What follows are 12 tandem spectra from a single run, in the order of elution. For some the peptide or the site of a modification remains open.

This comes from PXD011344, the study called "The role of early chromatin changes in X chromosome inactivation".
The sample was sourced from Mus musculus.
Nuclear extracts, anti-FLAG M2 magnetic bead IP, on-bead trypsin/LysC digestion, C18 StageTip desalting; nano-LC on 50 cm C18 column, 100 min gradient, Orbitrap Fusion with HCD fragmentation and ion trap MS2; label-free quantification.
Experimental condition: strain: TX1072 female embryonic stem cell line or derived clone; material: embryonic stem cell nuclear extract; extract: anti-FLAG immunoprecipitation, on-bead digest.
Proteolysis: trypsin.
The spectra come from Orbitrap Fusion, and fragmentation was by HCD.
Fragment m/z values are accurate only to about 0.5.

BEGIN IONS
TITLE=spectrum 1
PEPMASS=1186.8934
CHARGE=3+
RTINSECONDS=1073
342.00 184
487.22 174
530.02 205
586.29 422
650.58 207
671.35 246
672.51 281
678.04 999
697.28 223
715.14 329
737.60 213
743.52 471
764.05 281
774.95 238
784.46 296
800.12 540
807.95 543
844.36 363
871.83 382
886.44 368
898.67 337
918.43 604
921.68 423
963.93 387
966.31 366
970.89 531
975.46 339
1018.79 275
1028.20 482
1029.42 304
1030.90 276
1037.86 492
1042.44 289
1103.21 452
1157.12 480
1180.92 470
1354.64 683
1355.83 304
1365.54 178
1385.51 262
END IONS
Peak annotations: y6 at 586.29, y14 at 1354.64, y14^2 at 678.04, y15^2 +M at 743.52, y18^2 +EGA at 871.83, b28^2 at 1365.54, y7-NH3 at 697.28, b15-H2O^2 at 764.05, y31^3 or b21-H2O^2 at 1028.20, precursor-H2O^3 at 1180.92, y14 M+1 at 1355.83
Proposed sequence: SEGTTPEKNAASQQDAVTEGAMPAATGKDQPPSTGK at M+1
Posterior probability: 55%

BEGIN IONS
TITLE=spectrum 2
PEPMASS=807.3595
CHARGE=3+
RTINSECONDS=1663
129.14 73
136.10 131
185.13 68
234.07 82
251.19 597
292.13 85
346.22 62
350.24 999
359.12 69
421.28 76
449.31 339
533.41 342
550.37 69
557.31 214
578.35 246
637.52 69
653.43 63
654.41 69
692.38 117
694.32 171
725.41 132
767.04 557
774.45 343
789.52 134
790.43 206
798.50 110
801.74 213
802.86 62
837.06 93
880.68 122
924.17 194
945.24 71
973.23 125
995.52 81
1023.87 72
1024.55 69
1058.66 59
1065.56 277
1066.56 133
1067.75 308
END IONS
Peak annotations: y4 at 346.22, y7 +NGH at 654.41, y8 +A at 725.41, y12 at 1065.56, y12^2 at 533.41, y17^2 at 767.04, y21^2 at 973.23, b2 +IA at 185.13, y19-H3PO4^2 at 837.06, y20-H3PO4^2 at 880.68, y21-H3PO4^2 at 924.17, b11-H3PO4^2 at 550.37, precursor-H3PO4^3 at 774.45, imm Y at 136.10
Proposed sequence: IAYQSSAS[Phospho]PPDSAPGSVANGHGGGR
Posterior probability: 80%

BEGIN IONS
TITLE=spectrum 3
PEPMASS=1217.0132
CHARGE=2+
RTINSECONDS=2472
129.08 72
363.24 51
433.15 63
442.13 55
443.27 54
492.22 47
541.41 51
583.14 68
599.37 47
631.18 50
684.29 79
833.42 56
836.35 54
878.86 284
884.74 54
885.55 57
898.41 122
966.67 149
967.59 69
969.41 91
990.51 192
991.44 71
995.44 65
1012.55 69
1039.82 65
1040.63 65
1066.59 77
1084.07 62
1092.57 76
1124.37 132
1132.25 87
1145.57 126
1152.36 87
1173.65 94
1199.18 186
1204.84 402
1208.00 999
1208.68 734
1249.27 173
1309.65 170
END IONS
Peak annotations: y5 at 583.14, y6 +T at 684.29, y8 +TL at 898.41, y9 +A at 969.41, y12 +PAA at 1208.68, y13 +T at 1309.65, y23^2 at 1173.65, b4 at 433.15, b10 at 995.44, b11 +E at 1124.37, y1-H2O at 129.08, b6-H2O at 631.18, b8-H2O at 833.42, a5 at 492.22, precursor-H2O^2 at 1208.00
Proposed sequence: SSEESESDSGETPAAATLTTS[Phospho]PAK
Posterior probability: 80%
Other contenders: SSEESESDSGETPAAATLTT[Phospho]SPAK [10%]
Positional isomers that this scan does not fully resolve.

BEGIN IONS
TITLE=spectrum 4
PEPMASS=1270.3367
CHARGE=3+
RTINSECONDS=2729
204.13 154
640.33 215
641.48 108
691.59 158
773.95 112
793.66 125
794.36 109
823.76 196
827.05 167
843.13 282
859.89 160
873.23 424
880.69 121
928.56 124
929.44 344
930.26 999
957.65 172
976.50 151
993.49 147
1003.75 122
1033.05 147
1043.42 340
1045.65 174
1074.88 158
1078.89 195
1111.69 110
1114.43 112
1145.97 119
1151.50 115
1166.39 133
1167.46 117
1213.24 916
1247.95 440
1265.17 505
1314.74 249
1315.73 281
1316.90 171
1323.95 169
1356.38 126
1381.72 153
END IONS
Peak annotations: y6 at 640.33, y19^2 at 976.50, y20^2 +I at 1033.05, y22^2 +HV at 1151.50, y24^2 +PP at 1247.95, y36^3 at 1213.24, b14 at 1314.74, b17^2 +PPH at 823.76, b18^2 +V at 873.23, b19^2 +I at 929.44, y6 M+1 at 641.48
Proposed sequence: GDGLVAPRPGSVAHPPHVIPN[Deamidated]SPPSTPVPHSLPPSPSR
Posterior probability: 50%

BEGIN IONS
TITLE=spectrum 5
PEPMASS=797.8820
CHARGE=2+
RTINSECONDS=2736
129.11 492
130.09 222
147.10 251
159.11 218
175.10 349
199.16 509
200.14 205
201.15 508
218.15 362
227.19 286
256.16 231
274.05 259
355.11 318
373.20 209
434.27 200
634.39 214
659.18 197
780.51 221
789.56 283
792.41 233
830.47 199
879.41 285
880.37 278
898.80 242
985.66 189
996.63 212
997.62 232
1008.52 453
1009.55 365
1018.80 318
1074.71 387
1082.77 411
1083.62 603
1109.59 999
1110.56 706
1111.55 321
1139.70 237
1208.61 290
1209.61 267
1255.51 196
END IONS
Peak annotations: y1 +K at 147.10, y2 +A at 218.15, y4 +TD at 434.27, y6 +SL at 634.39, y8 +NM at 879.41, y9 +E at 1008.52, y10 +T at 1109.59, y11 +V at 1208.61, b8 at 830.47, y1-H2O at 129.11, a2 at 201.15, y9 M+1 at 1009.55, y10 M+1 at 1110.56, y11 M+1 at 1209.61
Proposed sequence: IN[Deamidated]GTVTENMSLTDAK
Posterior probability: 95%

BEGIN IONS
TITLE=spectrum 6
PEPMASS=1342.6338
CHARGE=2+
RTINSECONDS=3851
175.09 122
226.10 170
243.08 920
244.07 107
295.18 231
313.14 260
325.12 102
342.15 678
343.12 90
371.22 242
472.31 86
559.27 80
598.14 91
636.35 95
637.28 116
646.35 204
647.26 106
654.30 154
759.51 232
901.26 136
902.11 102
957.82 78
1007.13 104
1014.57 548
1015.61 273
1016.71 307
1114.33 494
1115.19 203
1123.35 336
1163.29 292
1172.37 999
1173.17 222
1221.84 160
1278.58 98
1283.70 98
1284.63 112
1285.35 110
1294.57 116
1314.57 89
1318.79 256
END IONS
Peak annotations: y1 +R at 175.09, y3 +PV at 371.22, y4 +T at 472.31, y5 +S at 559.27, y6 +S at 646.35, y7 +L at 759.51, y10 +PSA at 1014.57, y22^2 at 1172.37, y23^2 +V at 1221.84, b2 +NQ at 243.08, b3 +V at 342.15, b6 +PSQ at 654.30, y19-H2O^2 at 1007.13, b2-NH3 at 226.10, b3-NH3 at 325.12, b6-H2O at 636.35, b6-NH3 at 637.28, y21^2 or y22-H3PO4^2 at 1123.35, y6 M+1 at 647.26, y10 M+1 at 1015.61
Proposed sequence: NQVPSQPSTSTFQTS[Phospho]PSALSSTPVR
Posterior probability: 85%

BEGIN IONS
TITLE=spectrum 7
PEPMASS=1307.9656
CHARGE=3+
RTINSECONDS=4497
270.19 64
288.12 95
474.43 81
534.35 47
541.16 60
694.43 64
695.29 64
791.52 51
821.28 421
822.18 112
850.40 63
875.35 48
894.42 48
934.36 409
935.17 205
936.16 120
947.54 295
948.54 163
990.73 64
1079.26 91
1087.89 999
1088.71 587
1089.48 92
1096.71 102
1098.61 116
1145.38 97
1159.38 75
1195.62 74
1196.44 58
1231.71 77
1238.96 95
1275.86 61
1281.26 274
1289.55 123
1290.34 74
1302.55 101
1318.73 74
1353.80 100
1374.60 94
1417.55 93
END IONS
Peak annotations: y5 at 541.16, y8 +PLV at 850.40, y9 +P at 947.54, y9^2 at 474.43, y15^2 at 821.28, y17^2 +PE at 934.36, y18^2 +L at 990.73, y20^2 +PP at 1087.89, y21^2 +N[Deamidated] at 1145.38, y22^2 +T at 1195.62, y23^2 +S at 1238.96, y25^2 +QT at 1353.80, b3 +GDD at 288.12, b7 at 875.35, b3-H2O at 270.19, b6-H2O at 694.43, b6-NH3 at 695.29, a12 or y26^2 at 1417.55, y9 M+1 at 948.54
Proposed sequence: GDDYFNYNVQQTSTN[Deamidated]PPLPEPGYFTKPPLVAHASR
Posterior probability: 45%

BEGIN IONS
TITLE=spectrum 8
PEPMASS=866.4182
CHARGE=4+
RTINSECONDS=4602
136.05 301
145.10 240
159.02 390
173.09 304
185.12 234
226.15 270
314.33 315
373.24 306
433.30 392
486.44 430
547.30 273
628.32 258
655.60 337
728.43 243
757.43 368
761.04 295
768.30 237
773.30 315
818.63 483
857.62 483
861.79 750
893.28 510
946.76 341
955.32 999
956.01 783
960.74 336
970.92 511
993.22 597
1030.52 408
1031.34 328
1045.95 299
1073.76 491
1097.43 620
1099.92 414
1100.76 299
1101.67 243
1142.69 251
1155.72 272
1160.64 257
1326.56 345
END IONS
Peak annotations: y4 at 433.30, y7 +PNI at 757.43, y11 at 1160.64, y15^2 at 818.63, y24^3 at 893.28, y25^3 +W at 955.32, y26^3 +I at 993.22, y27^3 +L at 1030.52, y29^3 +AE at 1097.43, b2 +AT at 173.09, b4 +AE at 373.24, b13^2 at 728.43, b15^2 +EE at 857.62, b3-H2O at 226.15, a2 at 145.10, y28^3 or y10 at 1073.76, b20-H2O^2 or y11-H2O at 1142.69, precursor-H2O^4 at 861.79, imm W at 159.02
Proposed sequence: ATAELIWLNGKEEEELACDWSDSNPNISAKK at M+1
Posterior probability: 75%
Other contenders: ATAELIWLN[Deamidated]GKEEEELACDWSDSNPNISAKK [10%]
The 1 Da shift has two readings: isotope or deamidation.

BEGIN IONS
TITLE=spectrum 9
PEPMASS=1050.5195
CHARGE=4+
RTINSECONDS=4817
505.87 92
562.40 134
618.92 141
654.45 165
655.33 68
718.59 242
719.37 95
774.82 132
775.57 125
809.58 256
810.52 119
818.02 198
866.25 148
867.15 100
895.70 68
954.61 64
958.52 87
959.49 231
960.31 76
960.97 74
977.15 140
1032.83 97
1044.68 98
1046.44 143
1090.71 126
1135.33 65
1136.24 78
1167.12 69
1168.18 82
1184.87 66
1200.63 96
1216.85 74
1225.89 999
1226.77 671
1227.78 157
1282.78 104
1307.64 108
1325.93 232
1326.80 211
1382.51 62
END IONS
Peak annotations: y17^2 at 954.61, y23^2 at 1225.89, y25^2 +SL at 1325.93, y26^2 +L at 1382.51, b8^2 at 505.87, b9^2 +L at 562.40, b11 +LA at 1307.64, b11^2 at 654.45, b12^2 +Q at 718.59, b13^2 +L at 774.82, y22-H2O^2 at 1168.18, y23-H2O^2 at 1216.85, b10^2 or y11^2 at 618.92
Proposed sequence: RHSHDDMMLLAQLSLPSSPSSLNEDSLSTTSELLSSRR at M+1
Posterior probability: 35%

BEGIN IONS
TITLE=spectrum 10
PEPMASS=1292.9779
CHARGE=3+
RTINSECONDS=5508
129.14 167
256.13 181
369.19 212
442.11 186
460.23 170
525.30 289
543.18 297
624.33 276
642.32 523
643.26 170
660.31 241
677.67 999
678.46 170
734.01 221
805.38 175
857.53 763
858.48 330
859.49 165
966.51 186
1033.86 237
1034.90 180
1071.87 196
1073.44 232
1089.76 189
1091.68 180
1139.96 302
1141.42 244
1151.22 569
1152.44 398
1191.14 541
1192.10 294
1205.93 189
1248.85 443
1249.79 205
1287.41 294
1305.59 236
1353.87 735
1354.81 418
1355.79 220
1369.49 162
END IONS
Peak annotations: y7 at 857.53, y12 at 1353.87, y12^2 at 677.67, y13^2 +L at 734.01, y19^2 at 1089.76, y24^2 at 1369.49, b5 at 460.23, b7 +TV at 660.31, b23^2 at 1205.93, y1-H2O at 129.14, b3-H2O at 256.13, b5-H2O at 442.11, b6-H2O at 543.18, b7-H2O at 642.32, b8-H2O at 805.38, y31^3 or b22-H2O^2 at 1139.96, b7-H2O M+1 at 643.26, y7 M+1 at 858.48, y12 M+1 at 1354.81
Proposed sequence: SSVGETVYGGSDELSDDITQQQLLPGVKDPNLWTVK at M+1
Posterior probability: 35%
Other contenders: SSVGETVYGGSDELSDDITQQ[Deamidated]QLLPGVKDPNLWTVK [5%]; SSVGETVYGGSDELSDDITQQQ[Deamidated]LLPGVKDPNLWTVK [5%]; SSVGETVYGGSDELSDDITQ[Deamidated]QQLLPGVKDPNLWTVK [5%]

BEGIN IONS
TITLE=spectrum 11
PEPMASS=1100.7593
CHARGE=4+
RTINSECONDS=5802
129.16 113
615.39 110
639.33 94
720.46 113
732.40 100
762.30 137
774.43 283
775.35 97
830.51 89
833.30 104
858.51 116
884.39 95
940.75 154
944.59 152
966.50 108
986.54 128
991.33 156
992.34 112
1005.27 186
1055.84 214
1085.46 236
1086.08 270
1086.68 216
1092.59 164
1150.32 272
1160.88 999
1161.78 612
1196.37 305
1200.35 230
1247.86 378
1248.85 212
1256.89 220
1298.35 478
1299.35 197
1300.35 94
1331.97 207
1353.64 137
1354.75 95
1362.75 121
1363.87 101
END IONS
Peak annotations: y6 at 732.40, y8 +VI at 944.59, y15^2 at 940.75, y19^2 at 1160.88, y19^3 at 774.43, y21^2 +CA at 1247.86, y22^2 +T at 1298.35, y23^2 +E at 1362.75, b5 at 615.39, b7 +GW at 858.51, b8 +Q at 986.54, y1-H2O at 129.16, y23-H2O^2 at 1353.64, a7 at 830.51, b17^2 or y16^2 at 1005.27, y20^2 or b21^2 at 1196.37
Proposed sequence: LLKEMGWQEDSENDETCAPLTEDEMREFQVISEQLQK at M+1
Posterior probability: 85%

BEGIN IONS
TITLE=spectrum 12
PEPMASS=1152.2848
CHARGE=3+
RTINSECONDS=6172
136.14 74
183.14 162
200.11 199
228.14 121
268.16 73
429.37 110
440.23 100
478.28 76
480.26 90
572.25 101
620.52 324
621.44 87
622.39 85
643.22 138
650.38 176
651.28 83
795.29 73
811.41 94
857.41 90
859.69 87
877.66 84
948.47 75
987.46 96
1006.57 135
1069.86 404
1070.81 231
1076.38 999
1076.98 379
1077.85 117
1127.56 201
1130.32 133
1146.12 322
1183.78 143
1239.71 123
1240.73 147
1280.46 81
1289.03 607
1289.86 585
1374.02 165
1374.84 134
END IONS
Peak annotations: y6 at 857.41, y6^2 at 429.37, y10 at 1239.71, y10^2 at 620.52, y17^3 at 643.22, y20^2 +GGP at 1069.86, y22^2 +LD at 1183.78, y24^2 +PL at 1289.03, y26^2 +GL at 1374.02, y31^3 at 1076.38, b2 +QV at 228.14, b9 at 877.66, y27-H2O^3 at 948.47, b5-NH3 at 478.28, a2 at 200.11, imm Y at 136.14
Proposed sequence: QVPLGPDGLPLLDGGPPLGSFADGPLDRHYLLR at M+2
Posterior probability: 90%